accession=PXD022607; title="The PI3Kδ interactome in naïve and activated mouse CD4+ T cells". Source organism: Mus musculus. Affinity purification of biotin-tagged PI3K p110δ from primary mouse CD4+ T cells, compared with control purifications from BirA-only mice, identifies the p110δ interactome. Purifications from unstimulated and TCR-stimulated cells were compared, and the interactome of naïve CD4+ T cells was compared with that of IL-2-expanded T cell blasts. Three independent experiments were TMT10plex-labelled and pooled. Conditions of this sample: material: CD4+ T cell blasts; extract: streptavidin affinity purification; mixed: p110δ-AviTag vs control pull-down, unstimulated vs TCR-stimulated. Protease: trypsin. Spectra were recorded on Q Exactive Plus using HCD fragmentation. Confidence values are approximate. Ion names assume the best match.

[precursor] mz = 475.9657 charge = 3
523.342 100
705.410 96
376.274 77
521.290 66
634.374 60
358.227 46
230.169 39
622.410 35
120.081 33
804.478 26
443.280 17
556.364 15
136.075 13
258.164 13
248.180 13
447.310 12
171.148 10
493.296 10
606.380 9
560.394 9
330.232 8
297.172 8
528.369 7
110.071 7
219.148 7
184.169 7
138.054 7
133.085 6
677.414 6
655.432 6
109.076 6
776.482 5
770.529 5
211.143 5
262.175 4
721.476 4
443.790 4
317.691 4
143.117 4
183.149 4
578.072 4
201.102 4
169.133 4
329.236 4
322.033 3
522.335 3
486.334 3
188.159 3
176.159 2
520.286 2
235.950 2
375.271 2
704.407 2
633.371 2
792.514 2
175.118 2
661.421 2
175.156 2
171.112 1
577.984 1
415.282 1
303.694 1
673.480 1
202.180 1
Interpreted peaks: 376.274 -> y1 +K(+229.16); 523.342 -> y2 +F; 262.175 -> y2^2; 622.410 -> y3 +V; 721.476 -> y4 +V; 792.514 -> y5 +A; 358.227 -> b1 +(+229.16)-Q; 521.290 -> b2 +Y; 634.374 -> b3 +L; 705.410 -> b4 +A; 804.478 -> b5 +V; 330.232 -> a1; 493.296 -> a2; 606.380 -> a3; 677.414 -> a4; 776.482 -> a5; 143.117 -> internal-AV-CO; 171.112 -> internal-AV; 120.081 -> imm F; 136.075 -> imm Y; 230.169 -> tag ion
Assignment: (+229.16)-QYLAVVFK(+229.16)
Estimated confidence: secure
Elemental formula: C64[13C]8H114N12[15N]2O15 | Theoretical neutral mass: 1424.8797 Da | Matched intensity: 75% | Bond coverage: 7 of 7 | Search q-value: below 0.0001 | Protein: WD repeat-containing protein 11 (Wdr11, Q8K1X1) | Residues: 580-587 | Species: Mus musculus | Observed mass: 1424.875 Da